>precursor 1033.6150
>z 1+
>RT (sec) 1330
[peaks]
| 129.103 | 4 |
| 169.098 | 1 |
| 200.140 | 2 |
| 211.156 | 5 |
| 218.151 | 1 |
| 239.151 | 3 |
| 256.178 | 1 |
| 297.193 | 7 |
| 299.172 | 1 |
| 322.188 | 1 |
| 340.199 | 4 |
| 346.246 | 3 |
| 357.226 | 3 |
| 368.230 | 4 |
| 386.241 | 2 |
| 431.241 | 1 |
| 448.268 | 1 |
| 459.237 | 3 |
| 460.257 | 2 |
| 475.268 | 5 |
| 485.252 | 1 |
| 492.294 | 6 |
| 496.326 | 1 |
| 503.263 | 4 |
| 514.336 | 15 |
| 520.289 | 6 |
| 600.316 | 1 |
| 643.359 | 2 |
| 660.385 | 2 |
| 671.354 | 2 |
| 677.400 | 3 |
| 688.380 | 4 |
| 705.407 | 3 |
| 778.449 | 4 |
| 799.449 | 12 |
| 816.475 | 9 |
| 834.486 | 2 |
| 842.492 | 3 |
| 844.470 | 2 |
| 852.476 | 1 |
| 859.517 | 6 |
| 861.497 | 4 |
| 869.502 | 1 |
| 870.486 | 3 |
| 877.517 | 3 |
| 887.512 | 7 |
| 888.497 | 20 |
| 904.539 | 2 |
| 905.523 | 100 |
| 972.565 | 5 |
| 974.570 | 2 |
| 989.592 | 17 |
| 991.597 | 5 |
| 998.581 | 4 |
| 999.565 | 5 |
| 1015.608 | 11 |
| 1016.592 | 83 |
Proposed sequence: RVTYPAKAK (99%)
Calculated monoisotopic mass: 1032.6080 Da
Share of listed intensity explained: 50%
Backbone bonds with an ion: 7 of 8
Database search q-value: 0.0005
Source protein: Dolichyl-diphosphooligosaccharide--protein glycosyltransferase subunit 2 (RPN2, P04844)
Organism: Homo sapiens
Peaks accounted for: 129.103: y1-H2O, 169.098: PA internal, 200.140: y2-H2O, 218.151: y2, 256.178: b2, 297.193: PAK internal, 346.246: y3, 357.226: b3, 368.230: PAKA internal, 460.257: YPAK internal, 492.294: a4, 503.263: b4-NH3, 514.336: y5, 520.289: b4, 600.316: b5-NH3, 660.385: a6, 671.354: b6-NH3, 677.400: y6, 688.380: b6, 778.449: y7, 799.449: b7-NH3, 816.475: b7, 859.517: a8, 869.502: b8-H2O, 870.486: b8-NH3, 877.517: y8, 887.512: b8, 1015.608: precursor-H2O, 1016.592: precursor-NH3

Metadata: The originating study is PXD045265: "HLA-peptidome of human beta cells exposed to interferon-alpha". Organism of origin: Homo sapiens. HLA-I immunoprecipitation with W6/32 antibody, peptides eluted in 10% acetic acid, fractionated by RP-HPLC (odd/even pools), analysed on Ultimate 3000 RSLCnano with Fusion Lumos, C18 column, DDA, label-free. The sample: strain: ECN90 beta-cell line; material: pancreatic beta cells; treatment: interferon-alpha; fraction: odd HPLC fractions pool. No digest: the peptides were measured without adding a protease.